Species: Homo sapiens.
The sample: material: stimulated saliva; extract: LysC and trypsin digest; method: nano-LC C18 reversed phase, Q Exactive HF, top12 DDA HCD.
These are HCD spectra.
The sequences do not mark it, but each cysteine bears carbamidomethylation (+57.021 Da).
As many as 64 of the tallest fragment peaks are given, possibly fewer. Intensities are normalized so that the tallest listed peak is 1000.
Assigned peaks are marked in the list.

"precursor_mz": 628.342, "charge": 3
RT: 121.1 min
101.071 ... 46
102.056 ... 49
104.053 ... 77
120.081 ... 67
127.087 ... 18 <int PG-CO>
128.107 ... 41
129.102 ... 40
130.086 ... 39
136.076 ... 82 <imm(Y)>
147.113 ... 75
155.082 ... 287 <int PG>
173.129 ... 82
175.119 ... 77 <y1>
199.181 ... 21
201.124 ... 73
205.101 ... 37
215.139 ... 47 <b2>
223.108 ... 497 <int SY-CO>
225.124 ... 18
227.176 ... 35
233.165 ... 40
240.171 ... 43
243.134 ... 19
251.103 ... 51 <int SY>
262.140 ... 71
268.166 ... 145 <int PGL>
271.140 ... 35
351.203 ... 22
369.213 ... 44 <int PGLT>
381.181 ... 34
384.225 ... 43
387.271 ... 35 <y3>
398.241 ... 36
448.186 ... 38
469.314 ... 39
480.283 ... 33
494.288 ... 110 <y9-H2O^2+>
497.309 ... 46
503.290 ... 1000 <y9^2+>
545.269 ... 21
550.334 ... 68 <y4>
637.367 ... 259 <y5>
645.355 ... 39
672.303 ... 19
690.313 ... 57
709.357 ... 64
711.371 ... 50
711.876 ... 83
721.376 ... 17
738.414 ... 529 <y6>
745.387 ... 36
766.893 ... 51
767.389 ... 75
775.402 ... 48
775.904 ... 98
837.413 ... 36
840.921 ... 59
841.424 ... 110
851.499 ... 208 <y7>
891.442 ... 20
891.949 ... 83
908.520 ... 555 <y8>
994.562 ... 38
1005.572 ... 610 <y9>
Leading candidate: TLGN(+0.98)IKSYPGLTSYLVR
Assignment confidence: 75%
Close rivals: TLGNIKSYPGLTSYLVR at M+1 (10%)
The extra dalton could be deamidation or an isotope peak.